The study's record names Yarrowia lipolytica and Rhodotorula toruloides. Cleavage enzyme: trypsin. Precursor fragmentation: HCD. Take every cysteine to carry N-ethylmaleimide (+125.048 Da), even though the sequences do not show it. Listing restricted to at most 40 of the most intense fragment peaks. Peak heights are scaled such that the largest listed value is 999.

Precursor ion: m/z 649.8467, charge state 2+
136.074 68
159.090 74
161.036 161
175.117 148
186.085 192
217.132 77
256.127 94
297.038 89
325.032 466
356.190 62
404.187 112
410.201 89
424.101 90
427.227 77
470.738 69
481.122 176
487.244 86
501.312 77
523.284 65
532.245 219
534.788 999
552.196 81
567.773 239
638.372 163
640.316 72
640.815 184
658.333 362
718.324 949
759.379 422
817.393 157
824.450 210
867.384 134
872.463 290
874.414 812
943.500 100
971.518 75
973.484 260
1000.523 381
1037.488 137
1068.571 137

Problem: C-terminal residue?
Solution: R, arginine.

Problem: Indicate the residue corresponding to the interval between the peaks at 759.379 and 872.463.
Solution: Peak-to-peak difference 113.084; matches leucine or isoleucine (L/I), residue mass 113.084.

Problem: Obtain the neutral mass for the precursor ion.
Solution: Neutral mass: 1297.679 Da; formula: (m/z − 1.00728) × 2.

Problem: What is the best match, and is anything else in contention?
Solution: ANLGAITPAMSPR [99%]

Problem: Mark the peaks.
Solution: y7 = 759.38 | y10 = 1000.52 | y6 = 658.33 | y8 = 872.46 | b2 = 186.09 | y1 = 175.12 | y9 = 943.50 | b5-17 = 410.20 | b5 = 427.23 | y6-18 = 640.32 | b6-17 = 523.28 | b4 = 356.19

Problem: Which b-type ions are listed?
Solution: b2, b4 and b5.

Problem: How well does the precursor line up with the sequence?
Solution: The calculated m/z comes out at 649.8479, for an error of -1.9 ppm.